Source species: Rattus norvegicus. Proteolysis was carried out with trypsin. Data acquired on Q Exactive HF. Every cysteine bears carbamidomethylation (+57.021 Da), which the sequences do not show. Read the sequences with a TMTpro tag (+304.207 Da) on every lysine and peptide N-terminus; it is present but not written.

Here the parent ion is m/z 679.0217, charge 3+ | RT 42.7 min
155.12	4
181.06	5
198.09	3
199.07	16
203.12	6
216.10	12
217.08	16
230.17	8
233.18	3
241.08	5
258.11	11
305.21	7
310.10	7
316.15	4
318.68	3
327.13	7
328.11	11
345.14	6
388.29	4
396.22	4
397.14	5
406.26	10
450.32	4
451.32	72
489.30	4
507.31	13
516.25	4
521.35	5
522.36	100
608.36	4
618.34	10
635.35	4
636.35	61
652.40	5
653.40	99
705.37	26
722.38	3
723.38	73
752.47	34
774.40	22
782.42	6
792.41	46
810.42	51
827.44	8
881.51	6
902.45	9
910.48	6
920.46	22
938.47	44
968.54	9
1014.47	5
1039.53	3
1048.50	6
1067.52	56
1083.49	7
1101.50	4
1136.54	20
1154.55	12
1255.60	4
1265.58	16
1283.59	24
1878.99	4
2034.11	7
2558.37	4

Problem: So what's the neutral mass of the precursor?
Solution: By the relation M = (m/z − 1.00728) × 3, M is 2034.043 Da.

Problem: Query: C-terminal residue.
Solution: Residue: lysine (K).

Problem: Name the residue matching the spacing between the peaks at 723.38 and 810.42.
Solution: Gap: 87.04 | Match: serine (S) | Residue mass: 87.03

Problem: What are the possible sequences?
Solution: TTESSQESEVMAK (firm)

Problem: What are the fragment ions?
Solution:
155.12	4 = ?
181.06	5 = ?
198.09	3 = int(SQ-H2O)
199.07	16 = int(ES-H2O)
203.12	6 = ?
216.10	12 = int(SQ)
217.08	16 = int(ES)
230.17	8 = ?
233.18	3 = ?
241.08	5 = ?
258.11	11 = int(QE)
305.21	7 = tag ion
310.10	7 = ?
316.15	4 = int(SEV)
318.68	3 = ?
327.13	7 = int(SQE-H2O)
328.11	11 = ?
345.14	6 = int(SQE)
388.29	4 = ?
396.22	4 = ?
397.14	5 = ?
406.26	10 = b(1)
450.32	4 = ?
451.32	72 = y(1)
489.30	4 = b(2)-H2O
507.31	13 = b(2)
516.25	4 = ?
521.35	5 = ?
522.36	100 = y(2)
608.36	4 = a(3)
618.34	10 = b(3)-H2O
635.35	4 = ?
636.35	61 = b(3)
652.40	5 = ?
653.40	99 = y(3)
705.37	26 = b(4)-H2O
722.38	3 = ?
723.38	73 = b(4)
752.47	34 = y(4)
774.40	22 = ?
782.42	6 = a(5)
792.41	46 = b(5)-H2O
810.42	51 = b(5)
827.44	8 = ?
881.51	6 = y(5)
902.45	9 = ?
910.48	6 = a(6)
920.46	22 = b(6)-H2O
938.47	44 = b(6)
968.54	9 = y(6)
1014.47	5 = ?
1039.53	3 = a(7)
1048.50	6 = ?
1067.52	56 = b(7)
1083.49	7 = ?
1101.50	4 = ?
1136.54	20 = b(8)-H2O
1154.55	12 = b(8)
1255.60	4 = a(9)
1265.58	16 = b(9)-H2O
1283.59	24 = b(9)
1878.99	4 = ?
2034.11	7 = ?
2558.37	4 = ?

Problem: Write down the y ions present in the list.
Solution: y1, y2, y3, y4, y5 and y6.

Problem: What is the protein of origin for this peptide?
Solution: Diacylglycerol kinase (Dgkd, A0ABK0M875), residues 591 to 603; the same sequence is also encoded elsewhere (other genes: 1).

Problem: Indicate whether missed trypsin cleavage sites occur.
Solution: Zero.